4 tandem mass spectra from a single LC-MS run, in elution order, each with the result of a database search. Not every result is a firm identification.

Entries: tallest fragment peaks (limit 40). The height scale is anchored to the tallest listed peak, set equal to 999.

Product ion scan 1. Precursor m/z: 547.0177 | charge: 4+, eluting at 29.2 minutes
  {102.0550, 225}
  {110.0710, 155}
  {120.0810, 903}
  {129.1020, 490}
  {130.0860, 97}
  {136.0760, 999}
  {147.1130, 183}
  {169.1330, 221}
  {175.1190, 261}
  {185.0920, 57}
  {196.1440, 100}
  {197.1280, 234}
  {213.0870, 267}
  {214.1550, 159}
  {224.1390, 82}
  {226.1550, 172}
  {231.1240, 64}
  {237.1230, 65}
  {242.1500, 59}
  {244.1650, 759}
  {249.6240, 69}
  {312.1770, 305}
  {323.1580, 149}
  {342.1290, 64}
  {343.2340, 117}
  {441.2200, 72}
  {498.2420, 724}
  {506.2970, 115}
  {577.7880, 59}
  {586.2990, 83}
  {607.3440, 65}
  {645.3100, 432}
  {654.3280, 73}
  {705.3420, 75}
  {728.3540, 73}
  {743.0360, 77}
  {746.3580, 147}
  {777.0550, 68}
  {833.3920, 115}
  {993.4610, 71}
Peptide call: QLLYKHFDGSYSTFGEHR
ID confidence: 0.90
Calculated monoisotopic mass: 2184.0389 Da | Explained intensity: 59% | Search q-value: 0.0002 | Observed mass: 2184.042 Da
Peaks accounted for:
102.0550,immonium E
110.0710,immonium H
120.0810,immonium F
136.0760,immonium Y
175.1190,y1
214.1550,a2
224.1390,b2-H2O
242.1500,b2
249.6240,y4²⁺
312.1770,y2
323.1580,y5²⁺
441.2200,y3
498.2420,y4
586.2990,b10-H2O²⁺
645.3100,y5
728.3540,y6-H2O
746.3580,y6
833.3920,y7

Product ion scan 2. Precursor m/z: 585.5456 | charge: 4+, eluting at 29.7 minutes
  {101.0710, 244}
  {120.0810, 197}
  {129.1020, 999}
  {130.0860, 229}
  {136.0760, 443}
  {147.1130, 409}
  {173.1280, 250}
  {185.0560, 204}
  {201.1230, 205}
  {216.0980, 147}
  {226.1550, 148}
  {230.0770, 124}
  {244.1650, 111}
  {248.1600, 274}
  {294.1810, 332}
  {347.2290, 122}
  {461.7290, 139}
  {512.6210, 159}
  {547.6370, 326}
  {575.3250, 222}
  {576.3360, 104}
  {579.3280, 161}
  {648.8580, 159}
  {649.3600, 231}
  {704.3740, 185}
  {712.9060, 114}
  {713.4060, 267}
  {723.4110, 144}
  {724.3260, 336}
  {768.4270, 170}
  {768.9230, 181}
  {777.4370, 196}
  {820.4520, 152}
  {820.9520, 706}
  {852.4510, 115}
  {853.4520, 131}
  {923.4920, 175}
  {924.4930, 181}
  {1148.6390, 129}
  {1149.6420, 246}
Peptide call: DNPQTHYYAVAVVKKDTDFK
ID confidence: 0.60
Not ruled out: anything else, probability 0.40
Observed mass: 2338.153 Da
Peaks accounted for:
101.0710,immonium Q
120.0810,immonium F
129.1020,y1-H2O
130.0860,y1-NH3
136.0760,immonium Y
147.1130,y1
230.0770,b2
294.1810,y2

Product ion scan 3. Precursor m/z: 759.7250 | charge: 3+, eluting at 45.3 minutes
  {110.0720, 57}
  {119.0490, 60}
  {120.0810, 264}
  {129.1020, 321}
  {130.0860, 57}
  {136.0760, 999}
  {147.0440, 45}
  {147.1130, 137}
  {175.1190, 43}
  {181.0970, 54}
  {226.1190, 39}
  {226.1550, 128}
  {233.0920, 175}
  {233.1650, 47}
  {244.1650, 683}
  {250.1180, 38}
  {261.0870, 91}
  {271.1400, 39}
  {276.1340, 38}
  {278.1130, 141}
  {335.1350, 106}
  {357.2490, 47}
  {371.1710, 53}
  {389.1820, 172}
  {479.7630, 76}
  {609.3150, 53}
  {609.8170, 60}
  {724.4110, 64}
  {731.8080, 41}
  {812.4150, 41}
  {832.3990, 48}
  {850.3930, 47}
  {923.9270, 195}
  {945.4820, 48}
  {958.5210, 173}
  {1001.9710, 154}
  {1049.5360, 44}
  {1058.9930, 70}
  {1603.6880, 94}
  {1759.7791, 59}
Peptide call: LFTFHADIC(+57.02)TLPDTEKQIK
ID confidence: 0.60
Not ruled out: anything else, probability 0.40
Observed mass: 2276.153 Da
Peaks accounted for:
110.0720,immonium H
120.0810,immonium F
129.1020,y1-H2O
130.0860,y1-NH3
147.1130,y1
233.1650,a2
479.7630,y8²⁺
832.3990,b7
945.4820,b8
958.5210,y8

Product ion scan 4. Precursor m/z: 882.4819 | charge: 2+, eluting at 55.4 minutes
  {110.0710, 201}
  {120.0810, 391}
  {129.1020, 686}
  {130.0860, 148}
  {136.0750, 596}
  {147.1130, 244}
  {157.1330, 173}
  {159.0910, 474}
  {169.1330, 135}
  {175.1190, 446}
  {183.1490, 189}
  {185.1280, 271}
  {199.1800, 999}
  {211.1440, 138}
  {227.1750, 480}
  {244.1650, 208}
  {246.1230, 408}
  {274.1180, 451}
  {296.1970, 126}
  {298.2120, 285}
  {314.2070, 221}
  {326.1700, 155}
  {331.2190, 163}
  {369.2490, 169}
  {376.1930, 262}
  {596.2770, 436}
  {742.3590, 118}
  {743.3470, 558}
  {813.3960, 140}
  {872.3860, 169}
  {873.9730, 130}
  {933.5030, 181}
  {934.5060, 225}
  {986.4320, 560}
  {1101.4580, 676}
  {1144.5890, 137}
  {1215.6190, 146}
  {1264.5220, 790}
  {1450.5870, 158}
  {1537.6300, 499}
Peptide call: ALLAYAFALAGNQERR
ID confidence: 0.90
Calculated monoisotopic mass: 1762.9479 Da | Explained intensity: 24% | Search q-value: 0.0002 | Observed mass: 1762.949 Da
Peaks accounted for:
120.0810,immonium F
136.0750,immonium Y
157.1330,a2
175.1190,y1
185.1280,b2
298.2120,b3
331.2190,y2
369.2490,b4
742.3590,y6-NH3
813.3960,y7-NH3
873.9730,parent-NH3²⁺
1144.5890,y10-NH3
1215.6190,y11-NH3

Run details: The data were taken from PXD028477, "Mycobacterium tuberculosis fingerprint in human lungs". The study's record names Homo sapiens and Mycobacterium tuberculosis H37Rv. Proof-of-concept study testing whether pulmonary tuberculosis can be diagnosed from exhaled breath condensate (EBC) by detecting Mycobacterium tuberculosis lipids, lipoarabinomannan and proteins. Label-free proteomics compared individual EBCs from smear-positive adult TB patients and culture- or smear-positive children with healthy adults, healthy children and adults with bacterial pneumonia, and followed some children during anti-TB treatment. EBC lyophilised; 35 µg protein in 5% SDS, TCEP/chloroacetamide, S-Trap trypsin digestion; nanoLC C18 50 cm, 60 min gradient, Q Exactive HF-X DDA top12 HCD; Mascot search against human and M. tuberculosis H37Rv. Sample conditions: material: exhaled breath condensate; extract: total protein, trypsin digest. Protease used: trypsin. The peptides were measured on Q Exactive HF-X.